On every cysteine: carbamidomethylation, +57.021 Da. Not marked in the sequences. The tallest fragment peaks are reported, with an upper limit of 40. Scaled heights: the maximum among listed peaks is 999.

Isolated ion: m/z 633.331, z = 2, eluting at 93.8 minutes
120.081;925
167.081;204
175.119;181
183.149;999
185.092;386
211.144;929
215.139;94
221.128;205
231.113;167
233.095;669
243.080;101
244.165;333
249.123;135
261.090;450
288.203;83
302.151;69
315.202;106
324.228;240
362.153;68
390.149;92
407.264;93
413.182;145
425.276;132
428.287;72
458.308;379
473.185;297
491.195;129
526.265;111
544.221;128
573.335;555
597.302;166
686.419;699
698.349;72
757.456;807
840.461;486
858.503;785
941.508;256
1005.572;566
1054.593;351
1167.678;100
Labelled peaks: no assignments
Peptide matches: unidentified
Precursor neutral mass: 1264.647 Da

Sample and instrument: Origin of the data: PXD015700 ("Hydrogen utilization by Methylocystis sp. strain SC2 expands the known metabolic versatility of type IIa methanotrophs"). Organism(s): Methylocystis hydrogenophila. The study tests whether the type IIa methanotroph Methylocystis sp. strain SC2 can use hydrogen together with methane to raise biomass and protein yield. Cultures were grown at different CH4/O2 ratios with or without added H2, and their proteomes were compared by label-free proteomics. Experimental condition: strain: SC2; material: cells. Proteins were cut into peptides with trypsin. Measured on Q Exactive.